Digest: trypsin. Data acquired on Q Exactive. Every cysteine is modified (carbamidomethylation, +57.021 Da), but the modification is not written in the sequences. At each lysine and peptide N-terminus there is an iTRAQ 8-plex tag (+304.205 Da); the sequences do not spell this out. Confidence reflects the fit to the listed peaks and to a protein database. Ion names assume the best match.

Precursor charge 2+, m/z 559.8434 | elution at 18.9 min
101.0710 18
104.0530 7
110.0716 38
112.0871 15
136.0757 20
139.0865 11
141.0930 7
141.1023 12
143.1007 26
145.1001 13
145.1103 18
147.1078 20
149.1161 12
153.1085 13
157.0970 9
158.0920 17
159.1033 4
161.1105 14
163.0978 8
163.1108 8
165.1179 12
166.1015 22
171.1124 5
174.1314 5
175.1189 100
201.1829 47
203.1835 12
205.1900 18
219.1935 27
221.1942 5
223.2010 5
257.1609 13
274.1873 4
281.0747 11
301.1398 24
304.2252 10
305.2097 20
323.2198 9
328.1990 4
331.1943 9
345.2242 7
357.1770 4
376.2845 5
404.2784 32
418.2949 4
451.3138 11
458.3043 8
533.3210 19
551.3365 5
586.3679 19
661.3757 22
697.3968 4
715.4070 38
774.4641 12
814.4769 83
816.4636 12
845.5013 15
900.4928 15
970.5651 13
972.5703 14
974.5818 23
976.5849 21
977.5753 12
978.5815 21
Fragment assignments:
immonium Q: 101.0710
immonium R-NH3: 112.0871
y1-NH3: 158.0920
y1: 175.1189
y2-NH3: 257.1609
y2: 274.1873
whole tag: 305.2097
y3-NH3: 328.1990
y3: 345.2242
a1: 376.2845
b1: 404.2784
y4: 458.3043
b2: 533.3210
parent-NH3²⁺: 551.3365
y5: 586.3679
b3: 661.3757
y6-H2O: 697.3968
y6: 715.4070
b4: 774.4641
b5: 845.5013
Likeliest peptide: VEQLAVR 99%
Mods: only the fixed ones
Elemental formula: C42[13C]7H87N14[15N]O14
Error: -3.5 ppm
Explained intensity: 35%
Backbone bonds with an ion: 6 of 6
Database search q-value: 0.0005
Observed mass: 1117.672 Da
Order taken from the database: none